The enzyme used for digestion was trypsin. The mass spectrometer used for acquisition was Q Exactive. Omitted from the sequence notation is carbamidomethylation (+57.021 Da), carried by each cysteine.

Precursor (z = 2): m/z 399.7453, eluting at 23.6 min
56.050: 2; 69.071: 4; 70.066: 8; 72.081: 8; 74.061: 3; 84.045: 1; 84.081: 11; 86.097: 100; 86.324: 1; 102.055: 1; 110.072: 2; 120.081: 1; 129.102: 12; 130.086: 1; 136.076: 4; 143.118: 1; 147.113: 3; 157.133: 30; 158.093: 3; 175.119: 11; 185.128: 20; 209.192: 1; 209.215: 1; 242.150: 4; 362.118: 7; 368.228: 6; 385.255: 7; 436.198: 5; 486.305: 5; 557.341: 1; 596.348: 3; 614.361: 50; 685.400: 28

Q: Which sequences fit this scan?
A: IAGATPIR
Posterior probability: 0.99
Competing matches: n/a

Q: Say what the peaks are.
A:
ion	m/z
y1	175.119
y3	385.255
y4	486.305
y5	557.341
y6	614.361
y7	685.400
b2	185.128
b3	242.150
y1-NH3	158.093
y3-NH3	368.228
y6-H2O	596.348
a2	157.133
Imm-P	70.066
Imm-T	74.061
Imm-L/I	86.097

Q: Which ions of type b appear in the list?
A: b2 and b3.